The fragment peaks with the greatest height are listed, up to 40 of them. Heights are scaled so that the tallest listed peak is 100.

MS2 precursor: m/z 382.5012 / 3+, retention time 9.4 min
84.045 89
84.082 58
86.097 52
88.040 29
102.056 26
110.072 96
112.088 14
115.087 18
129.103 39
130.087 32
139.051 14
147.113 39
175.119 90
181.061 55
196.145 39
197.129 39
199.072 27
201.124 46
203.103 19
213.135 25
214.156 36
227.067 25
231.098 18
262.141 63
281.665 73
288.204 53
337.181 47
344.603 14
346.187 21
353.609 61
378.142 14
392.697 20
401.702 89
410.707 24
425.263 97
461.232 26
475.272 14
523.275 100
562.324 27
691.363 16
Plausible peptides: {"AAHDNM[+15.9949]DIDK": "60%", "none of these": "40%"}
Matched peaks: 110.072 is imm H | 262.141 is y2 | 84.082 is imm K-17 | 86.097 is imm L/I | 129.103 is y1-18 | 147.113 is y1 | 130.087 is y1-17 | 88.040 is imm D | 115.087 is a2

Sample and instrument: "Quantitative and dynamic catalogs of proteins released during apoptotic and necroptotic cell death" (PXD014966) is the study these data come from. The sample derives from Homo sapiens. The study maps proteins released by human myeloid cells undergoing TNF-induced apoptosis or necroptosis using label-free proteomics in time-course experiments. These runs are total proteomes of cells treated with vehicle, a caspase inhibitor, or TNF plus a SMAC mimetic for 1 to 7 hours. Sample conditions: time: 7 h; method: label-free. Protein cleavage by trypsin. How were the ions fragmented? By HCD.